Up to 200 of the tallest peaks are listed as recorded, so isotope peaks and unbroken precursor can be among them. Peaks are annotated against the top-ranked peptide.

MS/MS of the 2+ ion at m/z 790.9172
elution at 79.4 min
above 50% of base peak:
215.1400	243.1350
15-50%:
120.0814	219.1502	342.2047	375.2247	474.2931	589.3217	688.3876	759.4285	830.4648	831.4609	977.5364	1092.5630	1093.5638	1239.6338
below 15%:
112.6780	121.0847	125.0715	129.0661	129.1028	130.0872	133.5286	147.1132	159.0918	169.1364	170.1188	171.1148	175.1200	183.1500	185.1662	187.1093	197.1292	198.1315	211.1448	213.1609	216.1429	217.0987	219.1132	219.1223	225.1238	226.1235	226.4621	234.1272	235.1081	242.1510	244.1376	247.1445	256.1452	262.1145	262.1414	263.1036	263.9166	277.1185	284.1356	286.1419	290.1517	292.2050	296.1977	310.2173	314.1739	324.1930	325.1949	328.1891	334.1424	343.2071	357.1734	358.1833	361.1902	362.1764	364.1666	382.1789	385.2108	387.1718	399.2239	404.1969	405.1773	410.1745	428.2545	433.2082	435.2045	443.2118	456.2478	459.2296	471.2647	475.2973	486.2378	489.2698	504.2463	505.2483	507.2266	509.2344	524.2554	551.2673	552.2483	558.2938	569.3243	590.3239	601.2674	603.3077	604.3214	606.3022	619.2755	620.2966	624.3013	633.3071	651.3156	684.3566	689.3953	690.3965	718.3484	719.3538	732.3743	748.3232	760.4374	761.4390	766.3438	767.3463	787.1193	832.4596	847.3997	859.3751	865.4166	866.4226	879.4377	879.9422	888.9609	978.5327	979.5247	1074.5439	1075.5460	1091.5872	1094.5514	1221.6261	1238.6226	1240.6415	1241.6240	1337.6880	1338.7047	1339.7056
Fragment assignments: 147.1132 [y1 +K], 262.1414 [y2 +D], 375.2247 [y3 +L], 474.2931 [y4 +V], 589.3217 [y5 +D], 688.3876 [y6 +V], 759.4285 [y7 +A], 830.4648 [y8 +A], 977.5364 [y9 +F], 1092.5630 [y10 +N[Deamidated]], 1239.6338 [y11 +F], 1338.7047 [y12 +V], 243.1350 [b2 +EI], 342.2047 [b3 +V], 489.2698 [b4 +F], 129.1028 [y1-18], 130.0872 [y1-17], 1074.5439 [y10-18], 1075.5460 [y10-17], 1221.6261 [y11-18], 225.1238 [b2-18], 324.1930 [b3-18], 471.2647 [b4-18], 215.1400 [a2], 171.1148 [internal AV], 185.1662 [internal IV-28], 213.1609 [internal IV], 219.1132 [internal FA], 219.1502 [internal VF-28], 235.1081 [internal FN[Deamidated]-28], 242.1510 [internal AAV], 247.1445 [internal VF], 263.1036 [internal FN[Deamidated]], 286.1419 [internal AVD], 290.1517 [internal FAA], 314.1739 [internal VDV], 328.1891 [internal DVL], 334.1424 [internal N[Deamidated]FA], 385.2108 [internal AVDV], 405.1773 [internal N[Deamidated]FAA], 410.1745 [internal FN[Deamidated]F], 120.0814 [immonium F], 121.0847 [immonium F isotope], 216.1429 [a2 isotope], 244.1376 [b2 isotope], 325.1949 [b3-18 isotope], 343.2071 [b3 isotope], 475.2973 [y4 isotope], 590.3239 [y5 isotope], 689.3953 [y6 isotope], 690.3965 [y6 2nd isotope], 760.4374 [y7 isotope], 761.4390 [y7 2nd isotope], 831.4609 [y8 isotope], 832.4596 [y8 2nd isotope], 978.5327 [y9 isotope], 1093.5638 [y10 isotope], 1240.6415 [y11 isotope], 1339.7056 [y12 isotope]
Hits:
1. EIVFN[Deamidated]FAAVDVLDK | 99%
PTMs: deamidation on N5
Elemental formula: C74H113N15O23
Error: +4.1 ppm
Intensity explained: 75%
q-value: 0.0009
Precursor neutral mass: 1579.820 Da
Order not shown by the fragments: E1-I2

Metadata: The protein sample was treated with trypsin for digestion. Tandem mass spectra were obtained by HCD.